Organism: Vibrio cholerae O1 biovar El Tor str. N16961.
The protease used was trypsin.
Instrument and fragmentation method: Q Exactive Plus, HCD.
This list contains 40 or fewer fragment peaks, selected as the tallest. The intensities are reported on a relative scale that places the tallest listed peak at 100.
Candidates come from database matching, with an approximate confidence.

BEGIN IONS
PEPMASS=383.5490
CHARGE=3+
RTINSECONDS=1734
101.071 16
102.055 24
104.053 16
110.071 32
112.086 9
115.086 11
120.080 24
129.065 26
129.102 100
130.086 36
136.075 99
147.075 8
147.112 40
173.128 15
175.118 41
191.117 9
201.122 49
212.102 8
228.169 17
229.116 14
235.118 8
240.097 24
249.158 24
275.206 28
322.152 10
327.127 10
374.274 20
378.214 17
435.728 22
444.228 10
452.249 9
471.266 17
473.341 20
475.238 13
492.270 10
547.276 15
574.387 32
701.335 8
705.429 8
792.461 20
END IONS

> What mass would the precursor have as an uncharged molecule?
1147.625 Da, obtained as 3 × (m/z − 1.00728).

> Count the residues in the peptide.
10 residues in total.

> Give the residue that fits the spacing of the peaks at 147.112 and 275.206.
The spacing comes out at 128.094. That corresponds to lysine (K), residue mass 128.095.

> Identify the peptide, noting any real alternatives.
VEQSMTVVKK
Estimated confidence: 0.99

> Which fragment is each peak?
m/z 101.071: immonium Q
m/z 102.055: immonium E
m/z 104.053: immonium M
m/z 129.102: y1-H2O
m/z 130.086: y1-NH3
m/z 147.112: y1
m/z 201.122: a2
m/z 229.116: b2
m/z 275.206: y2
m/z 374.274: y3
m/z 452.249: y8-NH3 2+
m/z 473.341: y4
m/z 574.387: y5
m/z 705.429: y6
m/z 792.461: y7

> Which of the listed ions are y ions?
y1, y2, y3, y4, y5, y6 and y7.